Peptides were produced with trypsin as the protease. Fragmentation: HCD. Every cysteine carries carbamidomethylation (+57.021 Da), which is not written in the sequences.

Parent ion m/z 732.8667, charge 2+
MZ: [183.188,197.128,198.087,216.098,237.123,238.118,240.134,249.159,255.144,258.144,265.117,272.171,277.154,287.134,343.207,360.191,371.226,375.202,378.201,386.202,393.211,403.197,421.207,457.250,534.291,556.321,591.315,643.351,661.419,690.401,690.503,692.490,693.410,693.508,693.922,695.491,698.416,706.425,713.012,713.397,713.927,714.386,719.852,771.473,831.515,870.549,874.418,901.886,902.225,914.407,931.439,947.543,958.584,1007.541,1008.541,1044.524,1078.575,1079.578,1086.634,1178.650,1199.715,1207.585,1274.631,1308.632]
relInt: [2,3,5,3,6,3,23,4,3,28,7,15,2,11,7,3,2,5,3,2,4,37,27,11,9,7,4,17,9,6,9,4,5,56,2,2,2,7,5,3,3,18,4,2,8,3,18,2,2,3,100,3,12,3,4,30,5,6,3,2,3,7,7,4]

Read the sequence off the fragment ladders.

The precursor is at m/z 732.8667, its charge is 2+, and its neutral mass is 1463.719 Da.

Reading the y ions from the C-terminus, with water plus a proton (19.018) as the start:
y2 272.171: +253.153 = maybe P + R; order not shown
y3 343.207: +71.036 = A
y4 457.250: +114.043 = N
y5 556.321: +99.071 = V
y6 643.351: +87.030 = S
y7 714.386: +71.035 = A
y8 874.418: +160.032 = C(+57.02)
y9 931.439: +57.021 = G
y10 1044.524: +113.085 = L/I
y11 1207.585: +163.061 = Y
y12 1308.632: +101.047 = T
What is left from the last y ion to MH+: 156.09 = maybe R, or G + V; order not shown

The b ions, taken from the N-terminus, build up from a proton (1.007):
b2 258.144: +257.137 = maybe E + K, or R + T; order not shown
b3 421.207: +163.063 = Y
b4 534.291: +113.084 = L/I
b5 591.315: +57.024 = G

What the steps support is {156.09}TYLGCASVNA{253.153}; they leave the rest open. Mass does not tell L from I, so L stands for either.

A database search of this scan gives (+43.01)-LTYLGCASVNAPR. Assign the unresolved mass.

156.09 Da is (+43.01)-L, whose residues add up to 156.090.
253.153 Da is PR, whose residues add up to 253.154.
The whole peptide comes to 1463.719 Da, against 1463.719 measured.

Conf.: very strong
Peak identities:
931.439	y9
403.197	b3-H2O
1044.524	y10
258.144	b2
421.207	b3
240.134	b2-H2O
714.386	y7
874.418	y8
643.351	y6
272.171	y2
457.250	y4
534.291	b4
1207.585	y11
343.207	y3
265.117	int(TY)
556.321	y5
237.123	int(TY-CO)
393.211	a3
249.159	int(YL-CO)
1308.632	y12
591.315	b5
378.201	int(TYL)
360.191	int(TYL-H2O)
914.407	y9-NH3
255.144	y2-NH3
277.154	int(YL)